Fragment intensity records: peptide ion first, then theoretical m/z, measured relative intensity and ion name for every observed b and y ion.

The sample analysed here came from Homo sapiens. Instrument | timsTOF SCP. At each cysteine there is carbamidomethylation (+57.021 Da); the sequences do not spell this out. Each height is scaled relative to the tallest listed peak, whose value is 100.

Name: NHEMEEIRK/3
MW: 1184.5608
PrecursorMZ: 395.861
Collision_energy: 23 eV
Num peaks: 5
381.152 90 b3
416.298 73 y3
467.737 80 y7^2
536.266 100 y8^2
545.341 46 y4

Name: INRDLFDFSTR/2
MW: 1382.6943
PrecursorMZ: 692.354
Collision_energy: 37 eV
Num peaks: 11
363.199 100 y3
384.235 69 b3
499.262 30 b4
510.267 70 y4
612.346 97 b5
625.294 27 y5
772.362 57 y6
874.442 19 b7
885.446 47 y7
1000.473 95 y8
1108.542 23 b9

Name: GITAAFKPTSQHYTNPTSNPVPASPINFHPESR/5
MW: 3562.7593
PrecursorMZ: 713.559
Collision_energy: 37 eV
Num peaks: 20
262.151 85 y2
414.235 58 b5
443.712 19 y7^2
488.246 57 y4
500.254 100 y8^2
548.780 28 y9^2
592.296 74 y10^2
620.328 86 b12^2
625.305 43 y5
627.815 99 y11^2
676.341 53 y12^2
725.875 82 y13^2
752.383 70 b14^2
772.374 70 y6
809.405 92 b15^2
886.417 22 y7
951.971 66 b18^2
1008.992 78 b19^2
1096.553 58 y9
1402.711 7 b13

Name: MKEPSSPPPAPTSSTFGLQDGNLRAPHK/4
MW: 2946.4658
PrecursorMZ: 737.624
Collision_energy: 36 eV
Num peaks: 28
260.143 67 b2
379.181 100 b7^2
381.224 45 y3
389.185 38 b3
427.707 89 b8^2
452.262 45 y4
476.234 69 b9^2
486.238 67 b4
511.752 94 b10^2
560.279 82 b11^2
573.270 40 b5
610.803 57 b12^2
624.844 55 y11^2
653.355 82 y12^2
660.302 59 b6
726.889 62 y13^2
757.355 48 b7
777.413 53 y14^2
820.929 76 y15^2
864.445 43 y16^2
892.511 62 y8
914.969 61 y17^2
963.495 63 y18^2
1007.538 29 y9
1022.498 31 b10
1047.540 54 y20^2
1096.066 38 y21^2
1553.818 6 y14

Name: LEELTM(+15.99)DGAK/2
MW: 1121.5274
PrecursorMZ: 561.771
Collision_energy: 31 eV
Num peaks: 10
243.134 81 b2
275.171 59 y3
372.177 58 b3
390.198 89 y4
485.261 68 b4
537.234 41 y5
638.281 71 y6
751.365 45 y7
880.408 80 y8
1009.451 100 y9

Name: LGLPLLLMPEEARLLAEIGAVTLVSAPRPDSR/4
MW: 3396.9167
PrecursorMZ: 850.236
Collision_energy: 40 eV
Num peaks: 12
443.230 60 y8^2
494.334 33 b5
607.418 65 b6
649.365 54 y12^2
684.883 59 y13^2
713.394 37 y14^2
720.502 62 b7
798.422 54 y7
851.542 63 b8
885.454 100 y8
983.060 14 y19^2
1198.654 26 y11

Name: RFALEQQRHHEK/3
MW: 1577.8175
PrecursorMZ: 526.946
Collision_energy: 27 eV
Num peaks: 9
413.214 57 y3
515.283 100 b8^2
583.812 64 b9^2
617.341 33 b5
652.342 70 b10^2
706.374 73 y5
711.865 49 y11^2
716.863 73 b11^2
834.433 17 y6

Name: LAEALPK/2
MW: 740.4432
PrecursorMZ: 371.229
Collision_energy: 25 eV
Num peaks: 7
244.166 56 y2
314.171 72 b3
357.250 54 y3
385.208 33 b4
428.287 79 y4
557.329 95 y5
628.366 100 y6

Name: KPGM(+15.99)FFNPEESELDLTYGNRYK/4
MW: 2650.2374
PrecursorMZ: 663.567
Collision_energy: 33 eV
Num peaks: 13
400.706 90 y6^2
451.230 82 y7^2
507.772 65 y8^2
577.280 87 b5
686.349 85 y11^2
724.349 43 b6
729.865 100 y12^2
794.386 72 y13^2
800.405 58 y6
838.392 54 b7
901.453 61 y7
907.434 70 y15^2
1242.648 25 y10

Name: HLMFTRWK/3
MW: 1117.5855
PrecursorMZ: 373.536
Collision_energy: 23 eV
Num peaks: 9
251.150 69 b2
382.191 92 b3
393.708 87 b6^2
434.729 100 y6^2
489.293 78 y3
491.271 98 y7^2
590.341 64 y4
737.409 62 y5
868.450 31 y6